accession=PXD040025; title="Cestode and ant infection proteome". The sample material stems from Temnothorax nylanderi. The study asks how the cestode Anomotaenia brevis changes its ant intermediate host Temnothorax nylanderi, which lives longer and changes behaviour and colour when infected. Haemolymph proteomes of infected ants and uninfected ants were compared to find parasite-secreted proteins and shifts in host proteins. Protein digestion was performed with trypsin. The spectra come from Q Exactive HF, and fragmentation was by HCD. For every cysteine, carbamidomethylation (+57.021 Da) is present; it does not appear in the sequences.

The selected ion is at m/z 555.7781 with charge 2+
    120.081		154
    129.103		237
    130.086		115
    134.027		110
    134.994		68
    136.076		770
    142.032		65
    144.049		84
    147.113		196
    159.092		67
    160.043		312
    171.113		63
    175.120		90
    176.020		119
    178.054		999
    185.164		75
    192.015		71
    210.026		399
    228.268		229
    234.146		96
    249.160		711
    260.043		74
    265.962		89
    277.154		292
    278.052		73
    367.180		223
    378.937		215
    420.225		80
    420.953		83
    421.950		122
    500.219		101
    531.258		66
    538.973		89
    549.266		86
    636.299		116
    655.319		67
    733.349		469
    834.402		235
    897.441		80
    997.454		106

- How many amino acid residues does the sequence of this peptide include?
  9 residues.

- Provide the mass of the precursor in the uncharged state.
  That works out to 1109.542 Da: (m/z − 1.00728) × 2.

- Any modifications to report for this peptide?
  No.

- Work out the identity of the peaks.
  129.10,y1-H2O
130.09,y1-NH3
136.08,imm(Y)
147.11,y1
159.09,imm(W)
234.15,y2
249.16,a2
277.15,b2
367.18,y6^2
420.23,y3
531.26,y4-H2O
549.27,y4
636.30,y5
733.35,y6
834.40,y7
997.45,y8

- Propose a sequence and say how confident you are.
  1) LYTPSEWSK (99%)